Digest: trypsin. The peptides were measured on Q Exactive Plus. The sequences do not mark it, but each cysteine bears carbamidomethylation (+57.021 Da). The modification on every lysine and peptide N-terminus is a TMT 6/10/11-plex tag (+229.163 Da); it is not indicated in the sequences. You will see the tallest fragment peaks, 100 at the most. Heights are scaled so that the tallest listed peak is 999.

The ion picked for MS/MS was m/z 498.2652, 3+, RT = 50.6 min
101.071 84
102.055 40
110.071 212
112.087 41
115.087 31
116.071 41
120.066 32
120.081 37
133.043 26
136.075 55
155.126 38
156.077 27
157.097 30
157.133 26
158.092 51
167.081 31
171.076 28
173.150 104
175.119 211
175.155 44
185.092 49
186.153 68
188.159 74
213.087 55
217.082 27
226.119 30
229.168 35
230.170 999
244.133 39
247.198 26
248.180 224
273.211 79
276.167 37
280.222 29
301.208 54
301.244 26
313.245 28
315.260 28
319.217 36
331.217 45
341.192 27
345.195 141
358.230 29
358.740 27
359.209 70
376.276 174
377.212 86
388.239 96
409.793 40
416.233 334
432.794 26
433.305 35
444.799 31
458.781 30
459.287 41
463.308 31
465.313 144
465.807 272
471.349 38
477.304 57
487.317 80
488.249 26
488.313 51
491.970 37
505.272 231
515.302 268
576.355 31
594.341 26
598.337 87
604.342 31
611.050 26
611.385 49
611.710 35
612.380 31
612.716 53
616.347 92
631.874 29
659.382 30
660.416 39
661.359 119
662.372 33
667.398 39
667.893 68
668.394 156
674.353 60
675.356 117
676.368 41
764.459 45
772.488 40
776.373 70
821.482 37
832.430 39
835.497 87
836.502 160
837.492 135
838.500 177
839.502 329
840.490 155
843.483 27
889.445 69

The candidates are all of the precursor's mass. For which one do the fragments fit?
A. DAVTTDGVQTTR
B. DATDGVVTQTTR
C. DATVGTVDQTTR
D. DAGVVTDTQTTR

Candidate A: DAVTTDGVQTTR. Number of matched b and y ions: 12 for A, 6 for B, 7 for C and 6 for D.

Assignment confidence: near certain, 99%
Labelled peaks: 101.071 is immonium Q, 112.087 is immonium R-NH3, 158.092 is y(1)-NH3, 175.119 is y(1), 230.170 is tag ion, 244.133 is y(4)-H2O 2+, 276.167 is y(2), 345.195 is b(1), 359.209 is y(3)-H2O, 377.212 is y(3), 388.239 is a(2), 416.233 is b(2), 487.317 is a(3), 488.249 is y(4)-NH3, 505.272 is y(4), 515.302 is b(3), 598.337 is b(4)-H2O, 604.342 is y(5), 616.347 is b(4), 661.359 is y(6), 832.430 is b(6), 889.445 is b(7)